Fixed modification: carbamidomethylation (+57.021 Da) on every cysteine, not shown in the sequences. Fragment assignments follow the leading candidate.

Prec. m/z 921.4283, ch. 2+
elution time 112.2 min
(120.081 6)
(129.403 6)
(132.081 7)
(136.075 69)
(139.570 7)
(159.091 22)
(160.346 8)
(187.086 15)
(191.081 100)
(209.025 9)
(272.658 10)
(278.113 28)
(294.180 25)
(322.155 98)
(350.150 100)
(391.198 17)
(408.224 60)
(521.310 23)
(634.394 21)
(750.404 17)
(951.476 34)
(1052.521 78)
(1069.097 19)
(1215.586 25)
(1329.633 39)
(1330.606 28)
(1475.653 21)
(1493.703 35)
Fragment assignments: 294.180 -> y_2 +FK; 408.224 -> y_3 +N; 521.310 -> y_4 +I; 634.394 -> y_5 +L; 951.476 -> y_8 +SDD; 1052.521 -> y_9 +T; 1215.586 -> y_10 +Y; 1329.633 -> y_11 +N; 350.150 -> b_2 +YW; 391.198 -> y_3-NH3; 1475.653 -> y_12-NH3; 322.155 -> a_2; 278.113 -> internal YN; 120.081 -> Imm-F; 136.075 -> Imm-Y; 159.091 -> Imm-W
Suggested sequence: YWYNYTSDDLINFK (99%)
Mods: none; Elemental formula: C88H116N18O26; Precursor mass error: +6.1 ppm; Explained intensity: 72%; Cleavages seen: 9 of 13; Observed mass: 1840.842 Da; Residues the ladder does not order: Y1-W2, S7-D9, F13-K14

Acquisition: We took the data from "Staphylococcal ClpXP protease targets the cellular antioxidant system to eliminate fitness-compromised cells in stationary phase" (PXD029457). The sample analysed here came from Staphylococcus aureus. Enzyme used for proteolysis: trypsin. Data were collected on Orbitrap Fusion Lumos.